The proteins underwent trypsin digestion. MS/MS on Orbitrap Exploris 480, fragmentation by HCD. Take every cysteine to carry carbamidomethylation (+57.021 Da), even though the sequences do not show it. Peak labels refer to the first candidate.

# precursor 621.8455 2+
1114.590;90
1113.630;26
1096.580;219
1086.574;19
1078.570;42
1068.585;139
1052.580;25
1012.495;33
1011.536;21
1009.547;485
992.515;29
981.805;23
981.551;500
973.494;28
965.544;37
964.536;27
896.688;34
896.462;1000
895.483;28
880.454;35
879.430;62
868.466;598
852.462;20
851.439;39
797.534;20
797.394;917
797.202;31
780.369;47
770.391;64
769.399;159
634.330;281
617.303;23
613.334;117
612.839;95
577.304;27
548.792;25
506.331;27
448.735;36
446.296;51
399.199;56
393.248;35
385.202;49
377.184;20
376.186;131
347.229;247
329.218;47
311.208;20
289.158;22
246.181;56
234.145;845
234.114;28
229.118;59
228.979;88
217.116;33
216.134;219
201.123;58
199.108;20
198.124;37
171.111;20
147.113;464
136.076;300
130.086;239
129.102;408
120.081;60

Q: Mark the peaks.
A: y(1) +K 147.113, y(2) +S 234.145, y(3) +L 347.229, y(4) +V 446.296, y(9) 973.494, y(10) +L 1086.574, b(5) 577.304, b(5)++ 289.158, b(6) +G 634.330, b(7) +Y 797.394, b(7)++ 399.199, b(8) +V 896.462, b(8)++ 448.735, b(9) +L 1009.547, b(10) +S 1096.580, b(10)++ 548.792, y(1)-H2O 129.102, y(1)-NH3 130.086, y(2)-H2O 216.134, y(2)-NH3 217.116, y(3)-H2O 329.218, b(6)-NH3 617.303, b(7)-NH3 780.369, b(8)-NH3 879.430, b(9)-NH3 992.515, b(10)-H2O 1078.570, a(7) 769.399, a(8) 868.466, a(9) 981.551, a(10) 1068.585, precursor-H2O++ 612.839, precursor-NH3++ 613.334, internal LS 201.123, internal GGYV 377.184, imm(Y) 136.076

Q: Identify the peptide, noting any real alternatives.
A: RLSYGGYVLSK (very high)

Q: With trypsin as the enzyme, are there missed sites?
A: 1 left uncut: after R1.